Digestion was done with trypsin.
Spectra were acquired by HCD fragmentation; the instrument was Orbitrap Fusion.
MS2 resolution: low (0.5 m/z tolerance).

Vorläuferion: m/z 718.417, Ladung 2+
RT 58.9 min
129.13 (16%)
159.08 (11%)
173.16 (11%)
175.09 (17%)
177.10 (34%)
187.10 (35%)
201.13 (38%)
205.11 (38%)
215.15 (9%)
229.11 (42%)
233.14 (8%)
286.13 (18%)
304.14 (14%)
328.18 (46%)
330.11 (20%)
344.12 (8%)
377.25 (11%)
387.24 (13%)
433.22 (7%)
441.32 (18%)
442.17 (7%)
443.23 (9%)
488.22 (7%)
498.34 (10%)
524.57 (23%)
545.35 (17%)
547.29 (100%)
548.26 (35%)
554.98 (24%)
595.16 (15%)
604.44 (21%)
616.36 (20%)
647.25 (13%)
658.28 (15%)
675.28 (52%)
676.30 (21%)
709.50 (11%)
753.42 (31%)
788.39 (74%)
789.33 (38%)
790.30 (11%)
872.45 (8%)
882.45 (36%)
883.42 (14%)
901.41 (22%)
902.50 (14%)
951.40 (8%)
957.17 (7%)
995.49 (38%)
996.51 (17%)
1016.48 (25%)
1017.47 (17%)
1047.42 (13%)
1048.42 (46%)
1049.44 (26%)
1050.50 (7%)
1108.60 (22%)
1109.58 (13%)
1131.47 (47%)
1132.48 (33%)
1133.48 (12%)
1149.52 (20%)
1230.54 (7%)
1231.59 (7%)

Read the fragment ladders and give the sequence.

The precursor at m/z 718.417, charge 2+, has a neutral mass of 1434.819 Da.

y fragments, read from the C-terminus, starting with one water and one proton (19.018):
y1 175.09: +156.07 = R
y3 387.24: +212.15 = a mass that would fit D + P, or L/I + V
y4 488.22: +100.98 = T
y5 545.35: +57.13 = G
y6 616.36: +71.01 = A
y7 753.42: +137.06 = H
y8 882.45: +129.03 = E
y9 995.49: +113.04 = L/I
y10 1108.60: +113.11 = L/I
Last y ion to MH+: 327.23 = unidentified residues

b series | from N-terminus | start H+ (1.007):
b2 229.11: +228.10 = a mass that would fit D + L/I, or E + V, or M + P, or N + N
b3 328.18: +99.07 = V
b4 441.32: +113.14 = L/I

Partial sequence: <228.10>VLLEHAGT<212.15>R. I and L are not distinguished.

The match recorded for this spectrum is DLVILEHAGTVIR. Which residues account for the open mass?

The gap of 228.10 is DL, calculated 228.111.
The gap of 212.15 is VI, calculated 212.152.
Its calculated mass is 1434.819 Da, and the precursor gives 1434.819.

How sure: confident
Annotated peaks: y1 (175.09), y3 (387.24), y4 (488.22), y5 (545.35), y6 (616.36), y7 (753.42), y7(2+) (377.25), y8 (882.45), y9 (995.49), y9(2+) (498.34), y10 (1108.60), y10(2+) (554.98), y11(2+) (604.44), b2 (229.11), b3 (328.18), b4 (441.32), a2 (201.13), parent-18(2+) (709.50), b4 isotope (442.17), y8 isotope (883.42), y9 isotope (996.51), y10 isotope (1109.58)